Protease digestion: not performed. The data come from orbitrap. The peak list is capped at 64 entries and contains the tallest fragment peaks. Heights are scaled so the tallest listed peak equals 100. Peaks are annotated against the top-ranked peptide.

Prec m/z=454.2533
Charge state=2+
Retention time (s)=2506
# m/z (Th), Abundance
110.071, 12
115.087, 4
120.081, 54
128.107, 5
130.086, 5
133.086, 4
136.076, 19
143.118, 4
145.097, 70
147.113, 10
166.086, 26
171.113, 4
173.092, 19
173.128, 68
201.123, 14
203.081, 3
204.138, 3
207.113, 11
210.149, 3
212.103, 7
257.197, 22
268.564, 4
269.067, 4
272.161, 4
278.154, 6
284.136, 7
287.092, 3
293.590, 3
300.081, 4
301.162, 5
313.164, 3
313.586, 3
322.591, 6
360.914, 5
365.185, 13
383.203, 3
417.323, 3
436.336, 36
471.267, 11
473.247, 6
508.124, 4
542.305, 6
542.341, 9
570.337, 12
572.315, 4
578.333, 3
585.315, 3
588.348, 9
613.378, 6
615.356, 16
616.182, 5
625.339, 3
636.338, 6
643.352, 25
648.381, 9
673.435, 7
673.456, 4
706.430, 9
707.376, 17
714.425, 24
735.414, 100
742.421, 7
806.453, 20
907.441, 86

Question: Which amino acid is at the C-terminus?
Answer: F (phenylalanine).

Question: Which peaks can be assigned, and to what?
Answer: 120.081 (imm(F)); 145.097 (a2); 166.086 (y1); 173.092 (b2); 301.162 (internal-SGR); 473.247 (b5); 572.315 (b6); 615.356 (a7); 625.339 (b7-H2O); 643.352 (b7); 648.381 (y6); 714.425 (a8); 735.414 (y7); 742.421 (b8); 806.453 (y8)

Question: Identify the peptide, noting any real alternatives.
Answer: TASGRVAVF (0.99)

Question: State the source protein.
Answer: Tectonin beta-propeller repeat-containing protein 2 (TECPR2, O15040), residues 96 to 104.

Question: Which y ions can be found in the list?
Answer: y1, y6, y7 and y8.

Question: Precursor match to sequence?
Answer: m/z calculated: 454.2534. Resulting error: -0.3 ppm.